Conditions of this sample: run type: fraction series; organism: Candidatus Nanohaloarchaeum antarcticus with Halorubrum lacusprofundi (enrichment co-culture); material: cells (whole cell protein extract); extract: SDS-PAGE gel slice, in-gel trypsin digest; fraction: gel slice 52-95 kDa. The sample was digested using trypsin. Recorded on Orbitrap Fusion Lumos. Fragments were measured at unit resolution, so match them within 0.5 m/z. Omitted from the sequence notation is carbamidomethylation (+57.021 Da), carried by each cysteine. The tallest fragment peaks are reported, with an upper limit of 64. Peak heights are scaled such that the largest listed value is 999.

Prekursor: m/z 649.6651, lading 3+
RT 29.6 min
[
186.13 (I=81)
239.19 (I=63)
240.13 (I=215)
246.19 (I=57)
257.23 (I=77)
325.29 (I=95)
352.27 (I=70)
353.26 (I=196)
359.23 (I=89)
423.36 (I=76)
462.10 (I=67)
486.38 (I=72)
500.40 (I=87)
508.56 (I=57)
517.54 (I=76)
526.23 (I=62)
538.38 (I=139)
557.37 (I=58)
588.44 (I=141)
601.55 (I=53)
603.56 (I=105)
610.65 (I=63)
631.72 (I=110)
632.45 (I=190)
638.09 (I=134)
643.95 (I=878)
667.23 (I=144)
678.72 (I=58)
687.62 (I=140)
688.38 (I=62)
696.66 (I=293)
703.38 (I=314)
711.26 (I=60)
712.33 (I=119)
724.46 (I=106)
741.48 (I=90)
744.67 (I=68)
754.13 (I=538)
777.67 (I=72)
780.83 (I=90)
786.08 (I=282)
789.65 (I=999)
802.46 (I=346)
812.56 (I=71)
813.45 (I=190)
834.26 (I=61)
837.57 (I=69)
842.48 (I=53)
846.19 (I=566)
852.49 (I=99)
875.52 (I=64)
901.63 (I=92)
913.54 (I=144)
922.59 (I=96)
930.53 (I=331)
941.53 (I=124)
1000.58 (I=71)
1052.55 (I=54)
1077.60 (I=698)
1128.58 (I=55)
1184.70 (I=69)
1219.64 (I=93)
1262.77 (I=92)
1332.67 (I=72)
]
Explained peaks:
246.19 y2 +VK
359.23 y3 +L
588.44 y5 +ND
703.38 y6 +D
802.46 y7 +V
930.53 y8 +Q
1077.60 y9 +F
603.56 y10(2+) +K
1262.77 y11 +G
631.72 y11(2+)
696.66 y12(2+) +E
754.13 y13(2+) +D
789.65 y14(2+) +A
846.19 y15(2+) +I
257.23 b2 +QQ
913.54 y8-NH3
687.62 y12-H2O(2+)
239.19 b2-H2O
240.13 b2-NH3
353.26 b3-NH3
423.36 b4-H2O
538.38 b5-H2O
724.46 b7-H2O
852.49 b8-H2O
1000.58 b9-NH3
500.40 b9-H2O(2+)
1128.58 b10-NH3
786.08 b14-H2O(2+)
643.95 precursor-H2O(3+)
Candidate sequences:
#1 QQIADEGKFQVDNDLVK | confident, 99%
Calculated monoisotopic mass: 1945.9745 Da | Error: -0.5 ppm | Cleavages seen: 13 of 16 | Neutral mass: 1945.973 Da | Order not shown by the fragments: N13-D14, V16-K17